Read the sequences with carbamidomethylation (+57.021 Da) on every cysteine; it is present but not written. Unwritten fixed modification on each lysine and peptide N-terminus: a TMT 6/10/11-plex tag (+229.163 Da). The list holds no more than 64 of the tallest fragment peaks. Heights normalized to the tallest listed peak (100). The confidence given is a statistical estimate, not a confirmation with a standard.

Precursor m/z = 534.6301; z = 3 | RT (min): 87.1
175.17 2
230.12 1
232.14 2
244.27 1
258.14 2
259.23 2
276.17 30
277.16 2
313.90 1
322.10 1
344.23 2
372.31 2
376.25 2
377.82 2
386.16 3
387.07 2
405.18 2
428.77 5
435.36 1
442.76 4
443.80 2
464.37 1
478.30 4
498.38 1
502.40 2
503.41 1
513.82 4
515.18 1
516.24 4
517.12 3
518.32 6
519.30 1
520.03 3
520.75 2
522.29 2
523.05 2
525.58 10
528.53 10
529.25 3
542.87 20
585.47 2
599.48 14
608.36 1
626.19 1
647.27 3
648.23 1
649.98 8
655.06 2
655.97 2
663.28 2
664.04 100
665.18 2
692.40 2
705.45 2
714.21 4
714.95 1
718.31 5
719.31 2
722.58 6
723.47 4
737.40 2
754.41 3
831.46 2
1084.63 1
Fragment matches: y1 +R at 175.17, y2 +T at 276.17, y4 +IE at 518.32, y5 +E at 647.27, y6 +A at 718.31, y7 +L at 831.46, b5++ at 442.76, b6++ +A at 478.30, b7++ +E at 542.87, b8++ +I at 599.48, b9++ +E at 664.04, b4-NH3 at 754.41, precursor-H2O+++ at 528.53, y4 isotope at 519.30, y5 isotope at 648.23, y6 isotope at 719.31
Peptide call: REQQLAEIETR (99%)
Mods: only the fixed ones | Error: -3.2 ppm | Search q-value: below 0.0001 | Protein: Nodal modulator 1 (Nomo1, D3ZSA9) | Species: Rattus norvegicus | Observed mass: 1600.868 Da

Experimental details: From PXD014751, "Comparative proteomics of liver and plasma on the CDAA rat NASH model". The sample was prepared from Rattus norvegicus. Sample conditions: strain: Han Wistar (RjHan:WI); time: 12 weeks on diet; diet: CDAA and CSAA animals mixed in one TMT plex. Digestion: trypsin. The mass spectrometer used was Orbitrap Fusion Lumos, with CID as the fragmentation method. Expect fragment mass errors of up to 0.5 m/z.